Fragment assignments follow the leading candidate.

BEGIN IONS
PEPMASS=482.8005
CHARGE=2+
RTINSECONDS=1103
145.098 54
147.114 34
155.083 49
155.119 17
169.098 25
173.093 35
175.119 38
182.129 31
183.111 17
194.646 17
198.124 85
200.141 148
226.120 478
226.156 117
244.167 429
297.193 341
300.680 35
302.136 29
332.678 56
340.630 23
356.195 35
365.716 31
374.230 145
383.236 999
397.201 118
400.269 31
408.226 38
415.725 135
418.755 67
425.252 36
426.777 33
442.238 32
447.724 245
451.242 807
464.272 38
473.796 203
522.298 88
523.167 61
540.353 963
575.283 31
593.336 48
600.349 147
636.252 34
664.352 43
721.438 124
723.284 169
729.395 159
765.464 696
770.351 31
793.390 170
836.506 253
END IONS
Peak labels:
147.114  y1
244.167  y2
540.353  y5
765.464  y7
383.236  y7++
836.506  y8
418.755  y8++
200.141  b2
297.193  b3
425.252  b4
721.438  b7
226.156  y2-H2O
182.129  b2-H2O
183.111  b2-NH3
408.226  b4-NH3
473.796  prec-H2O++
169.098  AP internal
198.124  PQ-CO internal
226.120  PQ internal
Peptide: KAPQPAKPK
Confidence: secure
Elemental formula: C44H77N13O11
Matched intensity: 63%
Bonds covered: 6 of 8
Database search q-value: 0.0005
Neutral mass: 963.586 Da
Order not fixed by the main ion series: P5-K7

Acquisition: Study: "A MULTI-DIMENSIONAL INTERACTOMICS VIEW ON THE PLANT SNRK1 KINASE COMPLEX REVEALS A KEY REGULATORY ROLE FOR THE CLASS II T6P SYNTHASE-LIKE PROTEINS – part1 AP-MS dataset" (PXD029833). The material is from Arabidopsis thaliana. GSrhino tag affinity purification on IgG magnetic beads from total protein extracts (some with DSP cross-linking or digitonin, or TAP), on-bead or in-solution Trypsin/Lys-C digestion, label-free LC-MS/MS on LTQ Orbitrap Velos or Q Exactive. Proteolysis: trypsin.